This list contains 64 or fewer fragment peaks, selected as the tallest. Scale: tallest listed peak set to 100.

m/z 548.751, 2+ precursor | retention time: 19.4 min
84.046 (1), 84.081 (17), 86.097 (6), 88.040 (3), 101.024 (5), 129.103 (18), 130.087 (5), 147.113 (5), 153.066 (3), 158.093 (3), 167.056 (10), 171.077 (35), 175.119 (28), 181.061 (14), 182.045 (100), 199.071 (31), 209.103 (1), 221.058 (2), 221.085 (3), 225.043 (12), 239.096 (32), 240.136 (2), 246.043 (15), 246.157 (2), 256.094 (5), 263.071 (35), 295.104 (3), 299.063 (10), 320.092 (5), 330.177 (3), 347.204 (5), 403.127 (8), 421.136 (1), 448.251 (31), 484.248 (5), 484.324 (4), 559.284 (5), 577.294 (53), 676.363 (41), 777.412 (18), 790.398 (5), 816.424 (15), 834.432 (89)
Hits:
#1 DM(+15.99)GTVETTAR [almost certain, 99%]
PTMs: oxidation on M2; Chemical formula: C42H73N13O19S; Bond coverage: 8 of 9; Protein match: Coatomer subunit beta' (LMXM_32_3210, E9B4G0); Position in protein: 348-357; Species: Leishmania mexicana
Ion assignments: immonium E-H2O (84.046) | a1 (88.040) | y1-NH3 (158.093) | y1 (175.119) | b2-CH4SO (199.071) | y2 (246.157) | b3-CH4SO (256.094) | b2 (263.071) | b3 (320.092) | y3-NH3 (330.177) | y3 (347.204) | b4-H2O (403.127) | b4 (421.136) | y4 (448.251) | y5-H2O (559.284) | y5 (577.294) | y6 (676.363) | y7 (777.412) | y8-H2O (816.424) | y8 (834.432)

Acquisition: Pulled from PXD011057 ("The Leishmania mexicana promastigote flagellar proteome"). Source species: Leishmania mexicana MHOM/GT/2001/U1103. Conditions of this sample: run type: fraction series; time: promastigote stage; material: deflagellated cell bodies; extract: detergent-soluble (1% octylglucoside supernatant); fraction: gel slice 3. The sample was digested using trypsin. Instrument | Q Exactive.